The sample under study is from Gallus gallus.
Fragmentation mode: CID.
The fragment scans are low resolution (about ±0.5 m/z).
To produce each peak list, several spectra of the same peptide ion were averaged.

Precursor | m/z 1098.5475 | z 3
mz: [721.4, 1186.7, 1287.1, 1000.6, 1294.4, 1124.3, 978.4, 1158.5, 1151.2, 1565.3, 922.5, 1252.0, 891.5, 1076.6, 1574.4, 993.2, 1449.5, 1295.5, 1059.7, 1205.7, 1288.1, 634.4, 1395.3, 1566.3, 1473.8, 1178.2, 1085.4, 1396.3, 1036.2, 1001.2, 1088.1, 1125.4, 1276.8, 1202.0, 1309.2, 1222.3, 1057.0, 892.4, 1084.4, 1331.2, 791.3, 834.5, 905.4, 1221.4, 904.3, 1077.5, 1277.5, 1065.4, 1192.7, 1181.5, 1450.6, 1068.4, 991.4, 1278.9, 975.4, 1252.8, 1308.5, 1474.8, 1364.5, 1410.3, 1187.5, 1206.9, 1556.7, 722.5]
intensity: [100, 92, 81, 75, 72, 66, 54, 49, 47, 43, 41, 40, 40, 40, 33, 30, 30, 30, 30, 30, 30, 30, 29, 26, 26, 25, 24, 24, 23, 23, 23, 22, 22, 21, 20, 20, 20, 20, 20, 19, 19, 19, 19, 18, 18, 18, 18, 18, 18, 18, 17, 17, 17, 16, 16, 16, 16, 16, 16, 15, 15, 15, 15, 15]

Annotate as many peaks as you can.
y6: 634.4
y7: 721.4
y7 13C: 722.5
b7: 791.3
y8: 834.5
y9: 891.5
b8-17: 905.4
b8 or b17^2: 922.5
b9-18: 975.4
y10: 978.4
y20^2: 1000.6
b20-18^2: 1036.2
y21^2: 1057.0
y22^2: 1085.4
b10: 1124.3
b10 13C: 1125.4
y23^2: 1151.2
b22^2: 1158.5
b11: 1181.5
y24^2: 1186.7
b23^2: 1202.0
y12: 1205.7
y25^2: 1252.0
b12-17: 1277.5
b25^2: 1287.1
b12: 1294.4
b12 13C: 1295.5
y26^2: 1308.5
b31-18^2 or y31^2: 1565.3
b31^2: 1574.4

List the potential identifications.
  YNLTSVLMAMGITDVFSSSANLSGISSAESLK (99%)